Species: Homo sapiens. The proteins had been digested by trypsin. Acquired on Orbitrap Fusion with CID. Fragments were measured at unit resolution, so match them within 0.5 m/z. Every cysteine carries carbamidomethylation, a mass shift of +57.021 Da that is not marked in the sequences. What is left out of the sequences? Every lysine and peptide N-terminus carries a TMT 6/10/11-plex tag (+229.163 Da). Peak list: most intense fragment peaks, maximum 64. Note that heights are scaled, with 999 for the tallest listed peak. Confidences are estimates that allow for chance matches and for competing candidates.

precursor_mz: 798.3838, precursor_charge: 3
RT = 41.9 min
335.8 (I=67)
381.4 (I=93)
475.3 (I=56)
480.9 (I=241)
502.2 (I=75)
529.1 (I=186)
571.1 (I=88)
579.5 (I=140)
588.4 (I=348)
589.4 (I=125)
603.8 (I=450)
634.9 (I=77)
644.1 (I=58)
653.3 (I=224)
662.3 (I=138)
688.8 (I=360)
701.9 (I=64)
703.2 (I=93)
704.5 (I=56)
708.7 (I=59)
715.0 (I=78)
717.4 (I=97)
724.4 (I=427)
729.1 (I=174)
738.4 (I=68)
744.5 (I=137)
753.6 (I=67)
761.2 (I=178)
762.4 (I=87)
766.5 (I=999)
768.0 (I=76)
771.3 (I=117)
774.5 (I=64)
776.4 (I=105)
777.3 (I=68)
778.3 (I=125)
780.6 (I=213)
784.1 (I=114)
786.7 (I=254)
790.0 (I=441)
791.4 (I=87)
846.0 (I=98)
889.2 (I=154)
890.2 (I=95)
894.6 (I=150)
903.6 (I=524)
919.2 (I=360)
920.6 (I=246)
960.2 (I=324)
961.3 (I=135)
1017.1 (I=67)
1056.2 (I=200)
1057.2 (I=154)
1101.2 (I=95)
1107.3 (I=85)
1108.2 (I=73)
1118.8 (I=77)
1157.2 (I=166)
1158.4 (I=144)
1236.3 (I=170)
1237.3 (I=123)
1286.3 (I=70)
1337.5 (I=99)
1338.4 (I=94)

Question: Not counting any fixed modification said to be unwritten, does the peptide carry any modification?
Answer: No modification to report.

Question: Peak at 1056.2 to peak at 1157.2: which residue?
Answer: The gap comes to 101.0. The residue that fits is threonine (T), residue mass 101.0.

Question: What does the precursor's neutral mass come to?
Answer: Taking the proton mass 1.00728 off the m/z and then multiplying by 3 gives 2392.130 Da.

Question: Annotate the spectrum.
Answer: [(475.3, "y4"), (529.1, "y9++"), (571.1, "y5-NH3"), (579.5, "y10++"), (588.4, "y5"), (589.4, "y5 M+1"), (703.2, "y6"), (717.4, "y12++"), (761.2, "b5"), (762.4, "b5 M+1"), (790.0, "y7"), (846.0, "b13++"), (889.2, "b6"), (890.2, "b6 M+1"), (903.6, "b14++"), (919.2, "y8"), (960.2, "b7"), (961.3, "b7 M+1"), (1017.1, "b16++"), (1056.2, "y9"), (1057.2, "y9 M+1"), (1107.3, "b8"), (1108.2, "b8 M+1"), (1157.2, "y10"), (1158.4, "y10 M+1"), (1236.3, "b9"), (1237.3, "b9 M+1"), (1286.3, "y11"), (1337.5, "b10"), (1338.4, "b10 M+1")]

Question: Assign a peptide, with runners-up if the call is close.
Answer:
1. SGQCVQAFETHESDINSVR (99%)

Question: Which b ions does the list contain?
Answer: b5, b6, b7, b8, b9, b10, b13, b14 and b16.

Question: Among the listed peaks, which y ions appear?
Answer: y4, y5, y6, y7, y8, y9, y10, y11 and y12.

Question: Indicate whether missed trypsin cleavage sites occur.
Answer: There are none.

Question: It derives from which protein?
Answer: Guanine nucleotide-binding protein subunit beta-5 (GNB5, O14775), residues 270 to 288.